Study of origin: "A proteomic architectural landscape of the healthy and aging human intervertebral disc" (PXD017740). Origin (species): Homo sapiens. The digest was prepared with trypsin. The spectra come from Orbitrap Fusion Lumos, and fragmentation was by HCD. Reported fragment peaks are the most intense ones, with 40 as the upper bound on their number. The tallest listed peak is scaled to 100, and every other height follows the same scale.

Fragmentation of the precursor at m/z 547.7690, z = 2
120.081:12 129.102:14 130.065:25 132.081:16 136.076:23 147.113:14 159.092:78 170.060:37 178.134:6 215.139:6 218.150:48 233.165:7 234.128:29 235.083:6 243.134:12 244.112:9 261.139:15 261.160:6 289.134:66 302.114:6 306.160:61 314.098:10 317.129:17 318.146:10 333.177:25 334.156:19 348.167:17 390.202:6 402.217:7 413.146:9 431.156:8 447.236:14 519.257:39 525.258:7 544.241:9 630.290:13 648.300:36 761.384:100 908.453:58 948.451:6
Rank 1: WFLEWDAK
Assignment confidence: 0.99
Formula: C55H71N11O13
Calculated monoisotopic mass: 1093.5233 Da
Intensity explained: 66%
Source protein: Matrix-remodeling-associated protein 5 (MXRA5, Q9NR99)
Order not fixed by the main ion series: none
Fragment annotation: 147.11: y1 | 218.15: y2 | 333.18: y3 | 519.26: y4 | 648.30: y5 | 761.38: y6 | 908.45: y7 | 334.16: b2 | 447.24: b3 | 129.10: y1-H2O | 630.29: y5-H2O | 306.16: a2 | 215.14: int LE-CO | 233.17: int FL-CO | 243.13: int LE | 261.16: int FL | 302.11: int WD | 390.20: int FLE | 413.15: int EWD-H2O | 431.16: int EWD | 544.24: int LEWD | 120.08: immonium F | 159.09: immonium W